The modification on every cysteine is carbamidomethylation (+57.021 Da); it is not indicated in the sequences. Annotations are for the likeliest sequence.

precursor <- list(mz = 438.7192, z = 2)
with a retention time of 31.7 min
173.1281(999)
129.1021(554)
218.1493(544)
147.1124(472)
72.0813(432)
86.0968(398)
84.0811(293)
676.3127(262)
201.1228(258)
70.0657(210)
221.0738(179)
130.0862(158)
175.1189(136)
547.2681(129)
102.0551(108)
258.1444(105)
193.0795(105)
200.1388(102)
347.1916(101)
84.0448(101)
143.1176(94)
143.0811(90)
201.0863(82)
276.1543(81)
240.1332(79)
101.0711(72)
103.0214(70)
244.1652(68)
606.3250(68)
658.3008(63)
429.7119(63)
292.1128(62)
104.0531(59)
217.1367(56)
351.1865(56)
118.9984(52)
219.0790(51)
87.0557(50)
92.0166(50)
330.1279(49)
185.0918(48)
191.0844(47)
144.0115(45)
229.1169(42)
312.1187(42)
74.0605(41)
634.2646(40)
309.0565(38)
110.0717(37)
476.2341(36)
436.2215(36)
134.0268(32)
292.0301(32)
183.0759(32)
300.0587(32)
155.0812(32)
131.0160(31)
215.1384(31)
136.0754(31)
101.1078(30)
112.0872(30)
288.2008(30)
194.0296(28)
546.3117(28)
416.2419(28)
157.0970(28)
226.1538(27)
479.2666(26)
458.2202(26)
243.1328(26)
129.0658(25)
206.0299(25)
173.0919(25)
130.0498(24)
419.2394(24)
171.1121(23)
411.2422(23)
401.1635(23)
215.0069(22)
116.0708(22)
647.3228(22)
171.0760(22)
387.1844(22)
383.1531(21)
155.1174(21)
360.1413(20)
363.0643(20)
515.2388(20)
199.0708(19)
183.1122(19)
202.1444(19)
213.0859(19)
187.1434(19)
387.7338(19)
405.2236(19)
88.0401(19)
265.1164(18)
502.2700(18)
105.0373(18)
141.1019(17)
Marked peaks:
- 147.1124: y1 +K
- 218.1493: y2 +A
- 347.1916: y3 +E
- 476.2341: y4 +E
- 547.2681: y5 +A
- 676.3127: y6 +E
- 201.1228: b2 +SL
- 129.1021: y1-H2O
- 130.0862: y1-NH3
- 200.1388: y2-H2O
- 458.2202: y4-H2O
- 658.3008: y6-H2O
- 183.1122: b2-H2O
- 173.1281: a2
- 429.7119: parent-H2O^2
- 173.0919: internal EA-CO
- 183.0759: internal EA-H2O
- 201.0863: internal EA
- 215.1384: internal LE-CO
- 243.1328: internal LE
- 312.1187: internal EAE-H2O
- 330.1279: internal EAE
- 401.1635: internal AEEA
- 84.0448: E-H2O immonium
- 84.0811: K-NH3 immonium
- 86.0968: L/I immonium
- 101.1078: K immonium
- 102.0551: E immonium
Candidate peptides:
  SLEAEEAK | 99%
Chemical formula: C36H61N9O16
Theoretical neutral mass: 875.4236 Da
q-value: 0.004
Neutral mass: 875.424 Da
Residues whose order the peaks leave open: S1-L2

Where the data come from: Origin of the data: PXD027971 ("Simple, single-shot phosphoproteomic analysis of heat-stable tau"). The study covers Macaca mulatta and Rattus norvegicus. Sample conditions: material: dorsolateral prefrontal cortex; time: 15.5 years of age; age group: young; extract: heat-stable fraction, total lysate (unenriched). The peptides come from proteins digested with trypsin. Source instrument: Q Exactive.